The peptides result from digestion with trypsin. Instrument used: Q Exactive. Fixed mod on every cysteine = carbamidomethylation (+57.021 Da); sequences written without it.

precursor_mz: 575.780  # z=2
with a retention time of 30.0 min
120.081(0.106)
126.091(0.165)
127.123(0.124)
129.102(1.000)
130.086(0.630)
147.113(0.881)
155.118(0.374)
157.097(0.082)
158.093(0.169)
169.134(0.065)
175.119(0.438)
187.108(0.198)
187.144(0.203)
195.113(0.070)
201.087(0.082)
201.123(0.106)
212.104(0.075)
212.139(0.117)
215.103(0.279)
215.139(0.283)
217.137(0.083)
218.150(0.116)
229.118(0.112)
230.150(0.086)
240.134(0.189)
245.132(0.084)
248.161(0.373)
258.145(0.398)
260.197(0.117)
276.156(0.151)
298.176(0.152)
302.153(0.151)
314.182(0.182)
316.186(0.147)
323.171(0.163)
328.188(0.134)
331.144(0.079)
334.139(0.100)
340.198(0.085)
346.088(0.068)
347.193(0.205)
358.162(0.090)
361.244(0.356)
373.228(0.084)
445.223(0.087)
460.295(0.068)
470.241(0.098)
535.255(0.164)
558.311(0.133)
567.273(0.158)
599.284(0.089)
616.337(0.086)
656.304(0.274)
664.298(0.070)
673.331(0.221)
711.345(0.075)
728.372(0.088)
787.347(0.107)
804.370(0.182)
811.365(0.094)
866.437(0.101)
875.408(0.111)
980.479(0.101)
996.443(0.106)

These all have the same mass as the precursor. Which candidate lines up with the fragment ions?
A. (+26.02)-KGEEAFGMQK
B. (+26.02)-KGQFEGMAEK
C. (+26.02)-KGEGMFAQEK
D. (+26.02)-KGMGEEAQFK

Candidate B.

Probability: 0.90
Annotation:
129.102: y1-H2O
147.113: y1
130.086: y1-NH3
258.145: y2-H2O
155.118: b1
656.304: b6-NH3
673.331: b6
347.193: y3
804.370: b7
535.255: y5
323.171: b3-NH3
567.273: precursor-NH3²⁺
276.156: y2
127.123: a1
212.139: b2
875.408: b8
787.347: b7-NH3
120.081: Imm-F
996.443: y9
334.139: FEG internal
470.241: b4-NH3
811.365: y7
599.284: b5-NH3
340.198: b3
201.087: AE internal
195.113: b2-NH3
664.298: y6